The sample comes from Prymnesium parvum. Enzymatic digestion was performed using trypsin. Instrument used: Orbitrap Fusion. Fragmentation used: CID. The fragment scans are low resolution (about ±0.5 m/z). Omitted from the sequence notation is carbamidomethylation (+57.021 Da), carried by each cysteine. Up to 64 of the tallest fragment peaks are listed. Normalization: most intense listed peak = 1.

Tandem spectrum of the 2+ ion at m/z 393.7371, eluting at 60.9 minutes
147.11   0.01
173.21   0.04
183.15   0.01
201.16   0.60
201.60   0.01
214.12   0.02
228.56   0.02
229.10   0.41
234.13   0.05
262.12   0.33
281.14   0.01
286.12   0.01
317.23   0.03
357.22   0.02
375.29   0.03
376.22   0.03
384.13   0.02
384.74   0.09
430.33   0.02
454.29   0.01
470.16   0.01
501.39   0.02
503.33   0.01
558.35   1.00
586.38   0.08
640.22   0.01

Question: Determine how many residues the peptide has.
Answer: The peptide is 8 residues long.

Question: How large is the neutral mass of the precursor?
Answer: 785.460 Da, where the mass equals 2 times (m/z − 1.00728).

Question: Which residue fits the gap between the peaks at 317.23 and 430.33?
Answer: Subtraction gives 113.10, which matches the residue mass of leucine or isoleucine (L/I) (113.08).

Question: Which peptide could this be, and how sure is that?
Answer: DIGAIGLK (99%)

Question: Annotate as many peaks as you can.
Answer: 147.11 is y1, 201.16 is a2, 229.10 is b2, 317.23 is y3, 357.22 is b4, 384.74 is parent-18^2, 430.33 is y4, 558.35 is y6

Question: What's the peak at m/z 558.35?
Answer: m/z 558.35 is assigned as y6, that is, the last 6 residues (GAIGLK), charge 1+.

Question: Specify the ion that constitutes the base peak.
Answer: The identity of the m/z 558.35 peak is y6: the last 6 residues (GAIGLK), charge 1+.

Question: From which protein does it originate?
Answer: TATA-binding protein interacting (TIP20) domain-containing protein (AB1Y20_016673, A0AB34IEE8), residues 102 to 109.

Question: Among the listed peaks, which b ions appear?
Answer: b2 and b4.